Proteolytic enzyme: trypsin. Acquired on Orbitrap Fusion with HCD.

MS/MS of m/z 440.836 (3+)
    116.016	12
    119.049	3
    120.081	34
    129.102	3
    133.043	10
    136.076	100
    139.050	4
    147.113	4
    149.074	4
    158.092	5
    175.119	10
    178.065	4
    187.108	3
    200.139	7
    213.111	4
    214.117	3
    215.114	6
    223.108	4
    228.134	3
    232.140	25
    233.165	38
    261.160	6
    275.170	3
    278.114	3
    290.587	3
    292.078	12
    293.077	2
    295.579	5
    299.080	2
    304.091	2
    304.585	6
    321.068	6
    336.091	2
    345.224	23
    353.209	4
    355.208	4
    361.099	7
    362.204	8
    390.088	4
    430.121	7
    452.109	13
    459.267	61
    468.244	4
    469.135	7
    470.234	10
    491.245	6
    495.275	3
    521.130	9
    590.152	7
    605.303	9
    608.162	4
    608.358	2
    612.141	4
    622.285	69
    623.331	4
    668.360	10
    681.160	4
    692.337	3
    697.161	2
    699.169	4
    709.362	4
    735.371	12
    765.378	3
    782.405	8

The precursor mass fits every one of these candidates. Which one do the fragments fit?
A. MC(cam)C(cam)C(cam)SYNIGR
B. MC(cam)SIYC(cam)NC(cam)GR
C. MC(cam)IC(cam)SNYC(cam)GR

MC(cam)C(cam)C(cam)SYNIGR, choice A.

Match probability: 0.99
Fragment ions: 175.119 is y1 | 232.140 is y2 | 345.224 is y3 | 459.267 is y4 | 709.362 is y6 | 292.078 is b2 | 452.109 is b3 | 612.141 is b4 | 699.169 is b5 | 158.092 is y1-NH3 | 215.114 is y2-NH3 | 605.303 is y5-NH3 | 692.337 is y6-NH3 | 681.160 is b5-H2O | 200.139 is int NI-CO | 228.134 is int NI | 278.114 is int YN | 321.068 is int C(cam)C(cam) | 133.043 is Imm-C(cam) | 136.076 is Imm-Y